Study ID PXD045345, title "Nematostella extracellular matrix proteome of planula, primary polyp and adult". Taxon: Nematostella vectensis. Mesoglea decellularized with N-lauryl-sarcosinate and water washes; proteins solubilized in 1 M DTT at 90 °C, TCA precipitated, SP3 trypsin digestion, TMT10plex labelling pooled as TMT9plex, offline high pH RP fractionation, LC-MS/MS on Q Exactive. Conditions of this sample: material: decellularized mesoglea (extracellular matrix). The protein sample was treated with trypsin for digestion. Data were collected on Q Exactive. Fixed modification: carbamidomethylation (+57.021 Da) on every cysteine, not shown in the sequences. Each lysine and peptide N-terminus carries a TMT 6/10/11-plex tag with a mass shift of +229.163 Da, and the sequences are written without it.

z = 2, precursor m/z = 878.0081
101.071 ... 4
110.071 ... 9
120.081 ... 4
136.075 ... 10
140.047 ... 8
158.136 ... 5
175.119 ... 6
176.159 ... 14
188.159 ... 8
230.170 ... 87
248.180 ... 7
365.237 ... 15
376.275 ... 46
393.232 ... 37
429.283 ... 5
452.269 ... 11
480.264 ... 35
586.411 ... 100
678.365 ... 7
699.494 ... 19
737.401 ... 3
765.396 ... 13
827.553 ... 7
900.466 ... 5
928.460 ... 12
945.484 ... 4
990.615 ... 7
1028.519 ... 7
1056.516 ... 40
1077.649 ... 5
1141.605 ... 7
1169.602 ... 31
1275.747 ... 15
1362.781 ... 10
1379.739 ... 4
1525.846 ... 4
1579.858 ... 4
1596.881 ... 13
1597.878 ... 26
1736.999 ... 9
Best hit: YSPTSYQLPLK
How sure: high, 99%
Modified residues: only the fixed ones; Bonds covered: 8 of 10; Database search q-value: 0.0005; Protein match: APCDD1 domain-containing protein (NEMVEDRAFT_v1g121336, A7SK84); Protein positions: 193-203; Taxon: Nematostella vectensis; Precursor neutral mass: 1754.002 Da
Peak annotations: 101.071 (Imm-Q), 136.075 (Imm-Y), 230.170 (intact tag), 365.237 (a(1)), 376.275 (y(1)), 393.232 (b(1)), 452.269 (a(2)), 480.264 (b(2)), 586.411 (y(3)), 678.365 (b(4)), 699.494 (y(4)), 737.401 (a(5)), 765.396 (b(5)), 827.553 (y(5)), 900.466 (a(6)), 928.460 (b(6)), 990.615 (y(6)), 1028.519 (a(7)), 1056.516 (b(7)), 1077.649 (y(7)), 1141.605 (a(8)), 1169.602 (b(8)), 1275.747 (y(9)), 1362.781 (y(10)), 1379.739 (b(10))